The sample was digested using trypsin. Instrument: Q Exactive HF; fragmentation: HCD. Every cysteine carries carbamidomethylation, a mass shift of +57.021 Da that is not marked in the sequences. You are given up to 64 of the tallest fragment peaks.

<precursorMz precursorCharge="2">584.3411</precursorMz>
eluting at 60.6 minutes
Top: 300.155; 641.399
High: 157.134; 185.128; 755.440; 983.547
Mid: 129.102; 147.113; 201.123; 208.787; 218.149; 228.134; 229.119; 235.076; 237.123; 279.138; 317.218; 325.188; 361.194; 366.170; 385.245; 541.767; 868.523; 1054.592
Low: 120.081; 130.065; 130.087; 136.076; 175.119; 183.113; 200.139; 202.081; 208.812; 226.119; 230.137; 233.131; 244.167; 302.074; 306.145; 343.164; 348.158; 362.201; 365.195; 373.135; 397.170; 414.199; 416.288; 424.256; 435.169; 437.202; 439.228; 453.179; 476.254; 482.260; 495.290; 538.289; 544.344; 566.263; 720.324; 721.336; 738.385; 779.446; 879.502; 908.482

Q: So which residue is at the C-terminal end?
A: Lysine, K.

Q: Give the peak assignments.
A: 129.102 (y_1-H2O), 130.087 (y_1-NH3), 147.113 (y_1), 157.134 (a_2), 185.128 (b_2), 200.139 (y_2-H2O), 201.123 (y_2-NH3), 218.149 (y_2), 226.119 (int(PQ)), 228.134 (int(LN)), 229.119 (int(DL)), 300.155 (b_3), 317.218 (y_3), 325.188 (int(LNP)), 414.199 (int(ADLN)), 416.288 (y_4), 424.256 (int(PQVV)), 439.228 (int(NPQV)), 495.290 (int(PQVVA)), 544.344 (y_5), 641.399 (y_6), 755.440 (y_7), 868.523 (y_8), 983.547 (y_9), 1054.592 (y_10)

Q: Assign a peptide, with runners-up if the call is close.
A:
- LADLNPQVVAK (99%)

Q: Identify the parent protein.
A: Penicillin-binding protein (BSQ49_07740, A0A3S6QQ09, Liquorilactobacillus hordei), residues 612 to 622.

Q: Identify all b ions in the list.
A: b2 and b3.